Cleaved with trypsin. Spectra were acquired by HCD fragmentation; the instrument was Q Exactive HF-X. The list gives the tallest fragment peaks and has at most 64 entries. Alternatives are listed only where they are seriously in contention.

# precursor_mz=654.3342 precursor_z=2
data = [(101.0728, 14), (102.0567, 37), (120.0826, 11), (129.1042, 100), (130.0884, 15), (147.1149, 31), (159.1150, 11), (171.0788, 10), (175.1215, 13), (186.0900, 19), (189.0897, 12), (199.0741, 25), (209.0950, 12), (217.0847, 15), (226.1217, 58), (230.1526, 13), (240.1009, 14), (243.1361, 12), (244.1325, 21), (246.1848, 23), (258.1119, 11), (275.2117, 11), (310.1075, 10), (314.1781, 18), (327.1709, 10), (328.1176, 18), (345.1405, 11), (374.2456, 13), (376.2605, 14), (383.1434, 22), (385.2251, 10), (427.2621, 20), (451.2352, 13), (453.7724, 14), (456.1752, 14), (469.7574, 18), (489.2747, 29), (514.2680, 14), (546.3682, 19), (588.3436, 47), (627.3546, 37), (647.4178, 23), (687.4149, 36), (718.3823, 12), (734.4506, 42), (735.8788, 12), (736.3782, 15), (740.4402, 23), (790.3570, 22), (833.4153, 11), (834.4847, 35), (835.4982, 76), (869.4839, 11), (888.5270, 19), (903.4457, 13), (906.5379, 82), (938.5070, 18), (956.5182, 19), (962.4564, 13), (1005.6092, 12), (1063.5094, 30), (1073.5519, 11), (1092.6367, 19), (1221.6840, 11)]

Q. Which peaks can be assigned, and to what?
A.
y1: 147.1149
y3: 374.2456
y4: 489.2747
y5: 588.3436
y6: 687.4149
y7: 834.4847
b2: 217.0847
y1-H2O: 129.1042
y1-NH3: 130.0884
b2-H2O: 199.0741
b3-H2O: 328.1176
b4-H2O: 456.1752
a1: 102.0567
a2: 189.0897
int VVD: 314.1781
imm Q: 101.0728
imm F: 120.0826

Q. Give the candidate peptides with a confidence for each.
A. ESEQFVVDNLK
Confidence in the match: 0.99
Probably co-isolated: ANKAELIESVATSTGLTKK (3+), giving b2 186.0900, y2 275.2117, y3 376.2605, b4 385.2251, b5 514.2680, y5 546.3682, b6 627.3546, y6 647.4178, y7 734.4506, b7 740.4402, y8 835.4982, b8 869.4839, y9 906.5379, b9 956.5182, y10 1005.6092, y11 1092.6367, y12 1221.6840